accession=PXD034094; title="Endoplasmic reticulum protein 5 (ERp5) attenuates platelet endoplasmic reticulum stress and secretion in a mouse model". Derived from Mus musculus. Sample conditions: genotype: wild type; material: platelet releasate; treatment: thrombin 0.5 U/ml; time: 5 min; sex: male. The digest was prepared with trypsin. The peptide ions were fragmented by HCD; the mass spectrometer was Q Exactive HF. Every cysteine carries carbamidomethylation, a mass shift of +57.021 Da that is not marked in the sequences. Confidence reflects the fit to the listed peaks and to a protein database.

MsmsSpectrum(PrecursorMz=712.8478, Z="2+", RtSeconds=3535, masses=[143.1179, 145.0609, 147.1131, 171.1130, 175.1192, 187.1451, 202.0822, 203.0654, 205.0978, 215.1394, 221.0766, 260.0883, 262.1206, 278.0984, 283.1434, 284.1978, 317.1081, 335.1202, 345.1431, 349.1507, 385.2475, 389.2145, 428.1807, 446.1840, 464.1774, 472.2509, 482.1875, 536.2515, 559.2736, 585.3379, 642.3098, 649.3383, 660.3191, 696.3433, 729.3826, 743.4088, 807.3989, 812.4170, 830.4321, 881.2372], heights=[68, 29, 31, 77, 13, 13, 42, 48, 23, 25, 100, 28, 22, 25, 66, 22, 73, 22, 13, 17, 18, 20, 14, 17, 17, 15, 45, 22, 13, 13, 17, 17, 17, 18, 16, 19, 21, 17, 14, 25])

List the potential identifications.
1) AVLTSQETLFGGSD [0.99]

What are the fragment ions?
221.0766 = y2, 171.1130 = b2, 317.1081 = y4-H2O, 143.1179 = a2, 203.0654 = y2-H2O, 482.1875 = y5, 202.0822 = int(GGS), 145.0609 = int(GS), 260.0883 = y3-H2O, 215.1394 = int(LT), 278.0984 = y3, 205.0978 = int(FG), 335.1202 = y4, 284.1978 = b3, 262.1206 = int(FGG), 385.2475 = b4, 349.1507 = int(FGGS), 464.1774 = y5-H2O, 812.4170 = b8-H2O, 729.3826 = b7, 830.4321 = b8, 345.1431 = int(SQE), 187.1451 = int(LT-CO)

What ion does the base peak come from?
m/z 221.0766 is identified as y2, representing the last 2 residues (SD), charge 1+.